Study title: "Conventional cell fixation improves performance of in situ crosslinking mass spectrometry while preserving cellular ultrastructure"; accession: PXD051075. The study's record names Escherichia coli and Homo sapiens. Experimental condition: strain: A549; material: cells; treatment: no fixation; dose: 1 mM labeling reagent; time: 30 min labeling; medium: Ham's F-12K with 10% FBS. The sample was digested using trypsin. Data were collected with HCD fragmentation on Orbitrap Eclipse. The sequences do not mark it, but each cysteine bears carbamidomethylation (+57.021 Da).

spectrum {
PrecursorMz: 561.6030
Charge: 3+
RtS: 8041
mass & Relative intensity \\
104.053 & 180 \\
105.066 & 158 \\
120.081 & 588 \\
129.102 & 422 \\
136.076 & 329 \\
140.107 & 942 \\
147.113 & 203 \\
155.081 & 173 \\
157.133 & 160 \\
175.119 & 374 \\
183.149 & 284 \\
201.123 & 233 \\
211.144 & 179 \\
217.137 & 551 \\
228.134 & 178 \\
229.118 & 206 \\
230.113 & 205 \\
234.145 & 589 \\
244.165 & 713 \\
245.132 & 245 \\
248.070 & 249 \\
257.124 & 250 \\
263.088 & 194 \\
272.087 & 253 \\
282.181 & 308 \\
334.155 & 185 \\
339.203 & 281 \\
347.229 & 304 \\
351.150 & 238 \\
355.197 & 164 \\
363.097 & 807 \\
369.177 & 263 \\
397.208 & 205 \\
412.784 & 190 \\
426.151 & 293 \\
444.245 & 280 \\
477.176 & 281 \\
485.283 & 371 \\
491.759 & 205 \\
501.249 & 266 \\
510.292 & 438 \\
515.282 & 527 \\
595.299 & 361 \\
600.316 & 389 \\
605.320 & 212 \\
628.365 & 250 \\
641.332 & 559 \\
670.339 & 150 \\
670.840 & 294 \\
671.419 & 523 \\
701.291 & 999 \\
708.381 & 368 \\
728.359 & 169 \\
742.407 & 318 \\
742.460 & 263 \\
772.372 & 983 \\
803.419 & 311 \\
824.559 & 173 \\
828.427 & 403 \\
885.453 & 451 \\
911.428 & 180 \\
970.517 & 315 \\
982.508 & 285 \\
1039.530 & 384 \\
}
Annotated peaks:
| m/z | ion |
|---|---|
| 104.053 | Imm-M |
| 129.102 | y(1)-H2O |
| 136.076 | Imm-Y |
| 147.113 | y(1) |
| 234.145 | y(2) |
| 248.070 | b(2) |
| 339.203 | PK(+56.03)G internal |
| 347.229 | y(3) |
| 351.150 | b(6)++ |
| 363.097 | b(3) |
| 397.208 | DPK(+56.03) internal |
| 426.151 | MMY internal |
| 491.759 | y(8)++ |
| 510.292 | y(4) |
| 641.332 | y(5) |
| 701.291 | b(6) |
| 772.372 | y(6) |
| 885.453 | y(7) |
| 911.428 | b(8) |
| 982.508 | y(8) |
| 1039.530 | y(9) |
Suggested sequence: SCDPK(+56.03)GPLMMYISK 0.90
Modifications: propionylation on K5 | Chemical formula: C73H119N17O22S3 | Bond coverage: 11 of 13 | Source protein: Elongation factor 2 (EEF2, P13639) | Location: 387-400 | Organism: Homo sapiens | Order not shown by the fragments: S1-C2, P4-K5